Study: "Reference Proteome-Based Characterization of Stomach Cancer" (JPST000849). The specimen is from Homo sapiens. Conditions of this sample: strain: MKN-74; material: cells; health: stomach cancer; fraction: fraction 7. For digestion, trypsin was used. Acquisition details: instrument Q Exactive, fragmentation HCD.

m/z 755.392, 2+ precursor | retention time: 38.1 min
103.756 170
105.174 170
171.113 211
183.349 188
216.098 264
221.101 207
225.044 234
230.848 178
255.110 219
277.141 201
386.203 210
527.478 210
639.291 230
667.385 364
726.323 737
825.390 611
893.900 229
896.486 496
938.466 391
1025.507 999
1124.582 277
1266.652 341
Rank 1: LGSQVSLVSGSSSSSK
Chance of being right: 90%
Other possibilities: none found
Modified residues: none
Chemical formula: C61H108N18O26
Theoretical neutral mass: 1508.7682 Da
Intensity explained: 60%
Cleavages seen: 7 of 15
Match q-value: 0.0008
From protein: Protein KIBRA (WWC1, Q8IX03)
Location: 139-154
Neutral mass: 1508.769 Da
Residues whose order the peaks leave open: L1-G2, S3-Q4, G10-K16
Ion assignments: 1025.507 -> y11, 726.323 -> y8, 825.390 -> y9, 938.466 -> y10, 667.385 -> b7-H2O, 1124.582 -> y12, 216.098 -> internal-SQ, 639.291 -> y7, 171.113 -> b2, 386.203 -> b4